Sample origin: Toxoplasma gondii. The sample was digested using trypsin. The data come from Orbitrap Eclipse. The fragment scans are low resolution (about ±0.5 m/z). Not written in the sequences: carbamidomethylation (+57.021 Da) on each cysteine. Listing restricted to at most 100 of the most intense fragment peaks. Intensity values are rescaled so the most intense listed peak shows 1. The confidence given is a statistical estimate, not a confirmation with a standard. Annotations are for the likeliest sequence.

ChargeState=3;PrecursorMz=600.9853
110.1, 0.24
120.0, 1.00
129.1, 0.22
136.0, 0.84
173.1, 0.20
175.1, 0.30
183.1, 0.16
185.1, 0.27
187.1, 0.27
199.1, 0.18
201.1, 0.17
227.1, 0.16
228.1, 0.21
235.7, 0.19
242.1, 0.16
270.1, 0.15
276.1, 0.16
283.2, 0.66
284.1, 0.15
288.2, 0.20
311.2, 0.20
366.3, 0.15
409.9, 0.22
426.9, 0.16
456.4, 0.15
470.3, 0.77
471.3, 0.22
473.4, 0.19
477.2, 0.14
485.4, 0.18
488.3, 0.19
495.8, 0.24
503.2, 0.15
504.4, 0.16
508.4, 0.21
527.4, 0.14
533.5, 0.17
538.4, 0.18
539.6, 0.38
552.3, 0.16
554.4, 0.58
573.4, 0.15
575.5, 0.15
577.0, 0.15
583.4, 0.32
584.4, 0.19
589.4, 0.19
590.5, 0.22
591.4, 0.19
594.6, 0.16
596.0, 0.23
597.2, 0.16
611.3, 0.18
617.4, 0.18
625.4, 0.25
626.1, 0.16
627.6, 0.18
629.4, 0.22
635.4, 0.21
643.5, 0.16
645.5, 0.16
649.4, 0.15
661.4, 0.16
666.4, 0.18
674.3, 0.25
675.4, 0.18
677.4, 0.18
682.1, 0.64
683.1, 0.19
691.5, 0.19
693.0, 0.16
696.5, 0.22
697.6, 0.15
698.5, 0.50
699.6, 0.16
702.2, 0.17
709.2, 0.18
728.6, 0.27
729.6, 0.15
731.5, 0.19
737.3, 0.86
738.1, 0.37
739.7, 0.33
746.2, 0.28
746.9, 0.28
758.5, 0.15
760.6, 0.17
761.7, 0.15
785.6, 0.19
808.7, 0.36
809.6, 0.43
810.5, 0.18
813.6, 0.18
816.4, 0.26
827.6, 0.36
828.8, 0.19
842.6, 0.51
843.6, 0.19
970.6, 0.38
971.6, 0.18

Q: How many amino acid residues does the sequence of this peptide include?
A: It contains 16 residues.

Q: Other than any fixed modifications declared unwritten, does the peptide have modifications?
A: None.

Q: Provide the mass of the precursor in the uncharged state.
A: Using (m/z − 1.00728) × 3, the mass is 1799.934 Da.

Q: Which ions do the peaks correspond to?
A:
175.1,y1 +R
288.2,y2 +L
488.3,y4 +AE
698.5,y6 +PL
785.6,y7 +S
842.6,y8 +G
970.6,y9 +Q
554.4,y10^2 +H
625.4,y12^2 +AA
682.1,y13^2 +L
746.2,y14^2 +Q
827.6,y15^2 +Y
311.2,b2 +FY
693.0,b13^2
283.2,a2
552.3,b4 or b10^2
110.1,immonium H
120.0,immonium F
136.0,immonium Y
699.6,y6 isotope
843.6,y8 isotope
971.6,y9 isotope

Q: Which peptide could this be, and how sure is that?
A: FYQLAAHQGSPLAELR
ID confidence: 99%

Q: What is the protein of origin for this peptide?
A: Sel1 repeat-containing protein (TGME49_254490, S8F782), residues 1094 to 1109.